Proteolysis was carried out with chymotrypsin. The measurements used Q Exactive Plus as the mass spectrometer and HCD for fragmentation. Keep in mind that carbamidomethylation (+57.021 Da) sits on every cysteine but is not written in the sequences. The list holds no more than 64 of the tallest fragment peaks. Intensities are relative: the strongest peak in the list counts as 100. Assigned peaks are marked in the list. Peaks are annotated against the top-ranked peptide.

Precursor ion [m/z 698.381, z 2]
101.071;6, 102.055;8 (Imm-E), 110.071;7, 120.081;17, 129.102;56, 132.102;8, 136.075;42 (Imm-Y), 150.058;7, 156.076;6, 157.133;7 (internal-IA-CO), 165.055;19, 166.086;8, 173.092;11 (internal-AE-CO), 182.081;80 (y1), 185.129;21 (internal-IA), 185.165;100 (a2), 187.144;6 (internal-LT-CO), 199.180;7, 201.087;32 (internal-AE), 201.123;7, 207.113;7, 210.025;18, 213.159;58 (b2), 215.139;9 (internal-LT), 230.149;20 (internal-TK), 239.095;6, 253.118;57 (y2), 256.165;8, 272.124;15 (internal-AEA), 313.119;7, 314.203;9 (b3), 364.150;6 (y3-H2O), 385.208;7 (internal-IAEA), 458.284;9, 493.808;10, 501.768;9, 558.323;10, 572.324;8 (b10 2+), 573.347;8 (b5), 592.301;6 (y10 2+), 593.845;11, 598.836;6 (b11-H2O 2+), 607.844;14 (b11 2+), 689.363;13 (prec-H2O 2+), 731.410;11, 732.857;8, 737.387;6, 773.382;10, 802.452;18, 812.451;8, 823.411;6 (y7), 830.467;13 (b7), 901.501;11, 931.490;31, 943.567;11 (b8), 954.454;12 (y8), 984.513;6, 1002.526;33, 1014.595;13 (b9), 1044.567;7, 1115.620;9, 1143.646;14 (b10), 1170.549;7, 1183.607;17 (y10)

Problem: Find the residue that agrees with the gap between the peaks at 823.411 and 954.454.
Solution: Measured gap 131.043 versus residue mass 131.040: a match to methionine (M).

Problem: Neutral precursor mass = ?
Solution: 1394.747 Da = 2 × (m/z − 1.00728).

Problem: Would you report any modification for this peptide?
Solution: No, none to report.

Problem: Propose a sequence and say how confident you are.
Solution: VLTKMKEIAEAY
P(correct): 99%

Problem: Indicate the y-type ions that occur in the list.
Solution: y1, y2, y7, y8 and y10.

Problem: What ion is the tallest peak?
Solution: The peak at m/z 185.165 is the ion a2, which here means the first 2 residues (VL), charge 1+, minus CO.

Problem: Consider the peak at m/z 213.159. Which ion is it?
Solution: It is b2 at m/z 213.159: the first 2 residues (VL), charge 1+.

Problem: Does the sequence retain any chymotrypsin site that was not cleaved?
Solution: The peptide has 1, after L2.